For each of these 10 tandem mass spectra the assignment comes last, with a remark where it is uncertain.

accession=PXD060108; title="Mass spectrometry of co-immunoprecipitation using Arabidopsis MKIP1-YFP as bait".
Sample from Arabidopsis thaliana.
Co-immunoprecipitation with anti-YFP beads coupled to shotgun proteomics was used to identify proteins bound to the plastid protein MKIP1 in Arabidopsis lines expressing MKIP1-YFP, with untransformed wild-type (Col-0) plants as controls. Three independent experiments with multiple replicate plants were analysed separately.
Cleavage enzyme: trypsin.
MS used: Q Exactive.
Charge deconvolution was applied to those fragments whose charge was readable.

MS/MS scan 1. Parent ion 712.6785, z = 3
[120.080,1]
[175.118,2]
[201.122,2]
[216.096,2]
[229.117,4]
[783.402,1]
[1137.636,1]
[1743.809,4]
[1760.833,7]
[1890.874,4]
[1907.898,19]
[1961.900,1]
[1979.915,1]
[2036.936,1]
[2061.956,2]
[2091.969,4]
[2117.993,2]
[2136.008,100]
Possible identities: no peptide assigned

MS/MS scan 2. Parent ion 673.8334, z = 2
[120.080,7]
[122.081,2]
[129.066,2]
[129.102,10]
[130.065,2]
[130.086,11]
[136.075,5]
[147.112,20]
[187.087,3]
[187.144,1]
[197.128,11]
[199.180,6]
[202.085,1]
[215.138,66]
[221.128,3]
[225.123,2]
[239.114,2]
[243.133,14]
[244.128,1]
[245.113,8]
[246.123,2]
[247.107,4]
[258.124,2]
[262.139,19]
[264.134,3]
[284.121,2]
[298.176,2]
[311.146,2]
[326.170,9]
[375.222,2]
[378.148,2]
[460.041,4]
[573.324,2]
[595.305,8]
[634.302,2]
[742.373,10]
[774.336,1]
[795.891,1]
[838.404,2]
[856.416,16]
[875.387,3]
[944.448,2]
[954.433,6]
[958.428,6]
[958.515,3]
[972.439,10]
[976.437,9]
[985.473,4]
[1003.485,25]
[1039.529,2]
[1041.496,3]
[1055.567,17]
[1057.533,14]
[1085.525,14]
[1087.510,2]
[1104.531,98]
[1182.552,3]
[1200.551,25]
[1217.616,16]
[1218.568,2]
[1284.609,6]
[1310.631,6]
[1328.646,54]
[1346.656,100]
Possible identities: none found

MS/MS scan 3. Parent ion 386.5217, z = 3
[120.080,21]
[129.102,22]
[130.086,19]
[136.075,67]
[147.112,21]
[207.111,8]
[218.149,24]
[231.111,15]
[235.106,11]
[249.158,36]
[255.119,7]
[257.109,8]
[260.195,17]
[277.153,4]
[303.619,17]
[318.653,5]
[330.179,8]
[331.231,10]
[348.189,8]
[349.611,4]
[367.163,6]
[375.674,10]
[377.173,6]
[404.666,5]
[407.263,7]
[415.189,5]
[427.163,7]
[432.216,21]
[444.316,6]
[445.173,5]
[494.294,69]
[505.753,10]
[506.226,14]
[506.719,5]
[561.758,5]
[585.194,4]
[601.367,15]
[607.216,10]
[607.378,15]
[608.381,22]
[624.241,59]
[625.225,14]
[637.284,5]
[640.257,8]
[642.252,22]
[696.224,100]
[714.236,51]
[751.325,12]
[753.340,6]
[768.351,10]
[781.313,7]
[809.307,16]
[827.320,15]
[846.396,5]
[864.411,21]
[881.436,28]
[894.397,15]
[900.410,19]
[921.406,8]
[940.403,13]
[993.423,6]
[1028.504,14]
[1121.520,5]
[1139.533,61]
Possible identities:
  EFLNGDLIAK and a calcium ion in place of two protons (+37.947 Da), position not fixed by the fragments [0.90]
Ions assigned: 696.22 b6-H2O, 714.24 b6, 881.44 y8, 218.15 y2, 129.10 y1-H2O, 120.08 F immonium, 432.22 y8-H2O++, 147.11 y1, 864.41 y8-NH3, 130.09 y1-NH3, 809.31 b7-H2O, 827.32 b7, 1028.50 y9, 940.40 b8, 751.33 y7-NH3, 768.35 y7, 505.75 y9-H2O++, 331.23 y3, 375.67 y7-H2O++, 444.32 y4, 993.42 b9-H2O, 637.28 y6-NH3, 318.65 y6-H2O++

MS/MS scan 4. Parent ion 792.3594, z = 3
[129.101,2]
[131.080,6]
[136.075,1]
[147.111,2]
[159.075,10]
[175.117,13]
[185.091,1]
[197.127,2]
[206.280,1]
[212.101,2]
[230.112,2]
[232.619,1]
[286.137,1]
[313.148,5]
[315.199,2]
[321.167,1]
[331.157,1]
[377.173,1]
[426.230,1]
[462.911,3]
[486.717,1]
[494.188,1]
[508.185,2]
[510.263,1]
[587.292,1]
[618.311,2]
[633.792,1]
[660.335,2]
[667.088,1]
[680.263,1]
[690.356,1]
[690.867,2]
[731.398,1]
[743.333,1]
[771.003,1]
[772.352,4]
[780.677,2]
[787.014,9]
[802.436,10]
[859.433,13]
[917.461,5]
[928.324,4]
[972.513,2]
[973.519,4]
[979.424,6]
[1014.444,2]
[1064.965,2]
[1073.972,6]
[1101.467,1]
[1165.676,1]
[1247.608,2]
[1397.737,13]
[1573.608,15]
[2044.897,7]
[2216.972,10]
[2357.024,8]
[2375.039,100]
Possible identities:
  SAATSSNGVDSLSSGVDALQISDR and a calcium ion in place of two protons (+37.947 Da), position not fixed by the fragments [0.90]
Ions assigned: 2375.04 precursor, 1573.61 b17, 175.12 y1, 159.08 b2, 2216.97 y22, 802.44 y7, 2044.90 y20, 131.08 a2, 979.42 y19++, 313.15 b4-H2O, 917.46 y8, 928.32 b10, 1064.97 y21-NH3++, 618.31 y5, 1247.61 y12, 212.10 b3-H2O, 1014.44 y20-NH3++, 230.11 b3, 731.40 y6, 331.16 b4, 377.17 y3, 286.14 internal VDA

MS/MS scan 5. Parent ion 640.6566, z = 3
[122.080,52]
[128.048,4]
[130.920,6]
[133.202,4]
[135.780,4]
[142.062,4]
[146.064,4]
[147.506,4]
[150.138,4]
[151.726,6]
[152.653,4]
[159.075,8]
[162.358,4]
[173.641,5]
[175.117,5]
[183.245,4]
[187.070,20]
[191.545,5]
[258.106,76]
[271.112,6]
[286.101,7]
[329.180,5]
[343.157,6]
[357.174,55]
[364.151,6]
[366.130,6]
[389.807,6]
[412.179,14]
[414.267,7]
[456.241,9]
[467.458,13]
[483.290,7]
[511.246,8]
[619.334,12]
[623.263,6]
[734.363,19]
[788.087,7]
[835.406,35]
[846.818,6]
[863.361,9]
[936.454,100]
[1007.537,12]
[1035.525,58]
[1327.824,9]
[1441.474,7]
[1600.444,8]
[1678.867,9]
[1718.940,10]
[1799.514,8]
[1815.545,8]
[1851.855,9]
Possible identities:
  DAAVVGADSVVTTDSSAVQK [0.90]
Ions assigned: 936.45 y9, 258.11 b3, 1035.53 y10, 357.17 b4, 835.41 y8, 187.07 b2, 734.36 y7, 619.33 y6, 456.24 b5, 159.08 a2, 343.16 internal VGAD, 329.18 a4

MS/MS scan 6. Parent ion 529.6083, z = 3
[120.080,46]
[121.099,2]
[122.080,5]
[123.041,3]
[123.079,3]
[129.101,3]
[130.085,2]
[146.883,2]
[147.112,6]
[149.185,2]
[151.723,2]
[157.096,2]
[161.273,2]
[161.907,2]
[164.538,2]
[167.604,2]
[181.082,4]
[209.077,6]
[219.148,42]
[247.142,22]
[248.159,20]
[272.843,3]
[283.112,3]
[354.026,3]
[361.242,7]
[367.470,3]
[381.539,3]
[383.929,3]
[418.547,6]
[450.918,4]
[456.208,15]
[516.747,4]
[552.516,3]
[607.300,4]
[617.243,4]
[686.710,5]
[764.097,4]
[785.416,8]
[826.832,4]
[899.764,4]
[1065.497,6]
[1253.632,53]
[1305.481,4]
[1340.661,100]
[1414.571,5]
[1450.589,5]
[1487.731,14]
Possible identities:
  VFSPEEISAMILTK with a sodium ion in place of a proton (+21.982 Da) (unlocalised) [0.40]
Ions assigned: 1340.66 y12, 1253.63 y11, 120.08 F immonium, 219.15 a2, 247.14 b2, 248.16 y2, 1487.73 y13, 361.24 y3, 147.11 y1, 418.55 y11+++, 129.10 y1-H2O, 130.09 y1-NH3

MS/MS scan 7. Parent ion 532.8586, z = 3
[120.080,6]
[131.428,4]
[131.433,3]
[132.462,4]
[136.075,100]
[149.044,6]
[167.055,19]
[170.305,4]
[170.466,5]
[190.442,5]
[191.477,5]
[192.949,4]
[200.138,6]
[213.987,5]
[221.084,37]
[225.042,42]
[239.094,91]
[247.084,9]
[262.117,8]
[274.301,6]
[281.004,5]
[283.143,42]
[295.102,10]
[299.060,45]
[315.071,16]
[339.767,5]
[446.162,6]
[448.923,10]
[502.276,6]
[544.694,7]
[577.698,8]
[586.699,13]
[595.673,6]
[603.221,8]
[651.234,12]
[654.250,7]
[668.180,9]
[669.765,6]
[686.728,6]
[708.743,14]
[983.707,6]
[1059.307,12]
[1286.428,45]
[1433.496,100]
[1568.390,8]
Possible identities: unidentified

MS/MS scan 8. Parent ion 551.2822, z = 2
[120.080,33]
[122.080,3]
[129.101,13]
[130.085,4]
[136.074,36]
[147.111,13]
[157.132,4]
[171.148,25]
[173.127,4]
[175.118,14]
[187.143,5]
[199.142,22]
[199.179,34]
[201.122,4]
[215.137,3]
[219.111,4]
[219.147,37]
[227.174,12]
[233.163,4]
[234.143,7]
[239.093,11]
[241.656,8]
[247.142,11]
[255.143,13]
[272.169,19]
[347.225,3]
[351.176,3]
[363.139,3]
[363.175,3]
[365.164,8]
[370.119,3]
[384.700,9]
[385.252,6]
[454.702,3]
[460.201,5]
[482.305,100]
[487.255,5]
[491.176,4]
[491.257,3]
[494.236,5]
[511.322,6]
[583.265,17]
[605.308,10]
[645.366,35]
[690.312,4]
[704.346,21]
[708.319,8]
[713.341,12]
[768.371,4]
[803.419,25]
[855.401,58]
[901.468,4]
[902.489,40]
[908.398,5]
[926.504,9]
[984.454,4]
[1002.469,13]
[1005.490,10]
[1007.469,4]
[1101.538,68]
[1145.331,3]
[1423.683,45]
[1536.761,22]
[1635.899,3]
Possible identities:
  VFSYEELSK [0.90]
Ions assigned: 1101.54 precursor, 855.40 y7, 219.15 a2, 136.07 Y immonium, 120.08 F immonium, 1002.47 y8, 129.10 y1-H2O, 147.11 y1, 247.14 b2, 605.31 y5, 234.14 y2, 130.09 y1-NH3, 768.37 y6, 984.45 y8-H2O, 347.23 y3

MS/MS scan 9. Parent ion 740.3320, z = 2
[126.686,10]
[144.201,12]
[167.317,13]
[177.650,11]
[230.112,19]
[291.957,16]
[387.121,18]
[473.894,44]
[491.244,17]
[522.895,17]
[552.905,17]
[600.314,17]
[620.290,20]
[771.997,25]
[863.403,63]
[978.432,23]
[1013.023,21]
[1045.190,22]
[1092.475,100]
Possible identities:
  ASTQNDSGVENTEK [0.90]
Ions assigned: 1092.48 y10, 863.40 y8, 978.43 y9, 620.29 y5, 230.11 internal TQ, 491.24 y4

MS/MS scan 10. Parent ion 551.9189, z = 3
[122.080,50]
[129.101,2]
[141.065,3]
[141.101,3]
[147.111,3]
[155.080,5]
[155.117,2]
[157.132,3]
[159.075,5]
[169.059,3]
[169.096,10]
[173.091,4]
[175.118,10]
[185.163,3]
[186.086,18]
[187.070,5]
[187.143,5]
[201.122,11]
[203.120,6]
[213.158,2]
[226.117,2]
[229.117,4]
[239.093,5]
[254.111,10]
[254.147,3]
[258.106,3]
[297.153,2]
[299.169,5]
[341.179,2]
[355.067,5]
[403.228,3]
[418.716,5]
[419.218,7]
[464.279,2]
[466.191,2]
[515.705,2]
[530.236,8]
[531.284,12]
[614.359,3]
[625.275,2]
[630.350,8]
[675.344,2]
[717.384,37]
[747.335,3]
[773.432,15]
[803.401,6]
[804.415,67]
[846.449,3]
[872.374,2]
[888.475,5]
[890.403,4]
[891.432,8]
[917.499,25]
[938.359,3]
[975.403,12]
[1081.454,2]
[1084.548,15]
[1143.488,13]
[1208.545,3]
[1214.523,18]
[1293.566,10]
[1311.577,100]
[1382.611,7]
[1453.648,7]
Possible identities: unknown